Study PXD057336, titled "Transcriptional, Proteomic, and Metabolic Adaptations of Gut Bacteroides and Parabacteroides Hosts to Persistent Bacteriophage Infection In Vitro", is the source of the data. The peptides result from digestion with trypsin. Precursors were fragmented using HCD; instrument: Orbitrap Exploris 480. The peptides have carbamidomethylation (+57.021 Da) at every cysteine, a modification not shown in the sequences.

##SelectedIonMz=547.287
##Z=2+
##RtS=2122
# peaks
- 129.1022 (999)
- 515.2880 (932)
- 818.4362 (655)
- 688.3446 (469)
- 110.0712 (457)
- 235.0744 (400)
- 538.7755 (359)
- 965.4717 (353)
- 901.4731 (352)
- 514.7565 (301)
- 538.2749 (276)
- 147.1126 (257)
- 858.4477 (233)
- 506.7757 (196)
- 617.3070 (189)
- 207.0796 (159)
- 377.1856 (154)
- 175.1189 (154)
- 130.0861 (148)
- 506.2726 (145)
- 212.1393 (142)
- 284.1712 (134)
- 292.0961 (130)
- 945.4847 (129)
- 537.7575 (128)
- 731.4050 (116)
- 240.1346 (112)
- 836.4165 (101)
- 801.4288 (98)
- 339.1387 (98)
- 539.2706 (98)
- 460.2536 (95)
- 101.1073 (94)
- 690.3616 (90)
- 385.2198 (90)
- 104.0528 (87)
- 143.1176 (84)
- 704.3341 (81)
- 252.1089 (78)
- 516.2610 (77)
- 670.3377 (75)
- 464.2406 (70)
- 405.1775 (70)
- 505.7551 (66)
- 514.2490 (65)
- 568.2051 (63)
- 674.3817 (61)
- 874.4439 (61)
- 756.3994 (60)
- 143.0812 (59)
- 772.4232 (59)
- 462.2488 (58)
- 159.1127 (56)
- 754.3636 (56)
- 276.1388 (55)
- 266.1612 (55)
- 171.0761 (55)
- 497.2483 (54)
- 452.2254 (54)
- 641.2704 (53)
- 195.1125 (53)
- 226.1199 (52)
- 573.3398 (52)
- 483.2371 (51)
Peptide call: KM(+15.99)SGTIGVER - firm
Modifications: oxidation on M2 | Theoretical neutral mass: 1092.5597 Da | Explained intensity: 37% | Measured neutral mass: 1092.559 Da
Identified fragments: 101.1073 a1 | 104.0528 Imm-M | 175.1189 y1 | 212.1393 b2-CH4SO | 276.1388 b2 | 385.2198 y3-H2O | 460.2536 y4 | 483.2371 y9++ | 515.2880 precursor-CH4SO++ | 538.2749 precursor-H2O++ | 538.7755 precursor-NH3++ | 573.3398 y5 | 674.3817 y6 | 731.4050 y7 | 818.4362 y8 | 901.4731 y9-CH4SO | 965.4717 y9
Another precursor seems to contribute: M(+15.99)SGIATMTHK (2+), giving 147.1126 y1 | 235.0744 b2 | 284.1712 y2 | 292.0961 b3 | 405.1775 b4 | 516.2610 y4 | 617.3070 y5 | 688.3446 y6 | 801.4288 y7 | 858.4477 y8 | 945.4847 y9